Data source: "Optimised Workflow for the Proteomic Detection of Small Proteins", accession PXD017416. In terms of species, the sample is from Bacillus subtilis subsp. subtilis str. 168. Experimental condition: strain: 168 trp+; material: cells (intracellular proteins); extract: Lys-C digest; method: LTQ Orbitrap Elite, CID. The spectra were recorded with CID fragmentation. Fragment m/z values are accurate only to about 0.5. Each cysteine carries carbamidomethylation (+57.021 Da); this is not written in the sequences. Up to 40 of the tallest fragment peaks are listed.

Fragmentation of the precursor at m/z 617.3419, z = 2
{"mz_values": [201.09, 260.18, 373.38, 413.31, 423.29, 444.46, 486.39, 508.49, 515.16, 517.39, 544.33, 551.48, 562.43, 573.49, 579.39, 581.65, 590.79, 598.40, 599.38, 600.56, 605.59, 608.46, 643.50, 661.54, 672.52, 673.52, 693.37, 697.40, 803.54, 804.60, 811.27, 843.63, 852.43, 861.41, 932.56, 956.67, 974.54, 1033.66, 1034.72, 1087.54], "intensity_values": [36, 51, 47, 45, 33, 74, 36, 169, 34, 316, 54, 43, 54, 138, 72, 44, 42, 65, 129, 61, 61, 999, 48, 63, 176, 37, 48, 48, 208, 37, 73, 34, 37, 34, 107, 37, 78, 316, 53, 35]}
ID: SLTEMVEAILK, probability 0.99
Theoretical neutral mass: 1232.6686 Da
Precursor error: +0.5 ppm
Intensity explained: 80%
Backbone bonds with an ion: 9 of 10
Measured neutral mass: 1232.669 Da
Termini: one end was not made by the enzyme
Fragment assignments:
mz,ion
201.09,b2
260.18,y2
373.38,y3
413.31,b4-H2O
444.46,y4
508.49,y9-H2O++
517.39,y9++
544.33,b5-H2O
562.43,b5
573.49,y5
608.46,prec-H2O++
643.50,b6-H2O
661.54,b6
672.52,y6
673.52,y6 isotope
803.54,y7
804.60,y7 isotope
843.63,b8-H2O
861.41,b8
932.56,y8
956.67,b9-H2O
974.54,b9
1033.66,y9
1034.72,y9 isotope
1087.54,b10